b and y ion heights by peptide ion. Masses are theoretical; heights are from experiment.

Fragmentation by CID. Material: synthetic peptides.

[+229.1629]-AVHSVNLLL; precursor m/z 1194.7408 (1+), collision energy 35
(400.276;40) b2
(537.335;100) b3
(624.367;90) b4
(723.435;150) b5
(795.472;80) y7
(837.478;260) b6
(894.541;40) y8
(950.562;610) b7
(1063.646;1000) b8

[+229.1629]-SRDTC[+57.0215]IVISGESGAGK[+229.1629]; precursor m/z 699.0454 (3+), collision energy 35
(237.155;15) b2²⁺
(294.669;182) b3²⁺
(376.276;121) y1
(417.730;45) y7²⁺
(425.208;106) b5²⁺
(433.297;621) y2
(461.246;45) y8²⁺
(473.303;15) b2
(481.750;212) b6²⁺
(504.334;258) y3
(517.788;167) y9²⁺
(531.284;788) b7²⁺
(561.356;606) y4
(567.322;15) y10²⁺
(587.826;758) b8²⁺
(588.330;561) b3
(623.864;136) y11²⁺
(631.342;530) b9²⁺
(648.388;667) y5
(659.853;288) b10²⁺
(689.378;30) b4
(724.374;1000) b11²⁺
(754.403;45) y13²⁺
(767.890;394) b12²⁺
(777.430;121) y6
(796.401;394) b13²⁺
(831.920;667) b14²⁺
(834.452;379) y7
(860.430;151) b15²⁺
(889.967;15) y15²⁺
(921.484;515) y8
(962.493;106) b6
(1034.568;151) y9
(1061.561;151) b7
(1133.636;45) y10
(1174.645;106) b8
(1246.720;76) y11
(1261.677;30) b9
(1318.699;30) b10
(1507.799;30) y13

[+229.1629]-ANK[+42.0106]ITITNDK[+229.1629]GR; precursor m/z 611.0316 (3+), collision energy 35
(175.119;30) y1
(232.140;20) y2
(293.182;120) b3²⁺
(295.203;1000) y3²⁺
(301.207;90) b1
(349.724;60) b4²⁺
(352.716;70) y4²⁺
(400.247;250) b5²⁺
(409.738;70) y5²⁺
(415.250;170) b2
(456.789;40) b6²⁺
(460.262;100) y6²⁺
(507.313;60) b7²⁺
(516.804;100) y7²⁺
(564.335;60) b8²⁺
(567.327;190) y8²⁺
(585.356;430) b3
(589.398;480) y3
(621.848;20) b9²⁺
(623.869;90) y9²⁺
(698.440;280) b4
(704.425;50) y4
(708.922;100) y10²⁺
(765.944;320) y11²⁺
(799.488;220) b5
(800.477;160) b10²⁺
(818.468;90) y5
(828.988;750) b11²⁺
(912.572;130) b6
(919.516;150) y6
(1013.619;40) b7
(1032.600;70) y7
(1127.662;30) b8
(1133.648;120) y8
(1242.689;240) b9
(1246.732;30) y9

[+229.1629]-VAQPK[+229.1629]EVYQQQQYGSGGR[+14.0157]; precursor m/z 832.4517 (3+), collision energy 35
(329.239;220) b1
(390.210;10) y4
(400.276;200) b2
(447.231;160) y5
(491.826;250) b5²⁺
(528.334;400) b3
(556.347;930) b6²⁺
(561.768;10) y10²⁺
(605.882;710) b7²⁺
(610.294;250) y6
(643.300;20) y11²⁺
(687.413;560) b8²⁺
(738.353;190) y7
(751.443;540) b9²⁺
(757.355;40) y13²⁺
(815.472;510) b10²⁺
(866.411;250) y8
(879.501;450) b11²⁺
(935.984;50) y14²⁺
(943.530;500) b12²⁺
(984.510;1000) y15²⁺
(994.470;220) y9
(1025.062;250) b13²⁺
(1048.540;180) y16²⁺
(1053.573;200) b14²⁺
(1084.058;900) y17²⁺
(1097.089;70) b15²⁺
(1111.688;90) b6
(1122.529;240) y10
(1125.600;100) b16²⁺
(1154.110;180) b17²⁺
(1210.756;60) b7
(1285.592;320) y11
(1373.819;60) b8
(1384.660;140) y12
(1501.878;20) b9
(1513.703;70) y13
(1629.937;10) b10

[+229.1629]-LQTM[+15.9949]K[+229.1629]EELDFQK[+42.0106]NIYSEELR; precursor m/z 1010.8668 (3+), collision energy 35
(288.203;20) y2
(343.254;60) b1
(417.246;60) y3
(471.313;50) b2
(538.831;30) b5²⁺
(546.288;50) y4
(572.361;70) b3
(603.352;110) b6²⁺
(633.320;120) y5
(667.873;120) b7²⁺
(719.396;20) b4
(724.415;110) b8²⁺
(734.875;50) y11²⁺
(781.929;1000) b9²⁺
(796.384;280) y6
(848.931;20) y13²⁺
(855.463;110) b10²⁺
(909.468;140) y7
(913.452;20) y14²⁺
(919.492;260) b11²⁺
(977.973;80) y15²⁺
(1023.511;210) y8
(1061.566;220) b13²⁺
(1076.654;60) b5
(1118.108;300) b14²⁺
(1156.602;50) y16²⁺
(1193.616;200) y9
(1199.640;90) b15²⁺
(1205.696;20) b6
(1230.120;20) y17²⁺
(1243.156;20) b16²⁺
(1280.644;60) y18²⁺
(1307.677;70) b17²⁺
(1321.675;70) y10
(1334.739;20) b7
(1344.673;70) y19²⁺
(1372.199;190) b18²⁺
(1428.741;140) b19²⁺
(1447.823;10) b8
(1468.743;610) y11
(1562.850;60) b9
(1583.770;90) y12
(1696.854;80) y13
(1825.897;20) y14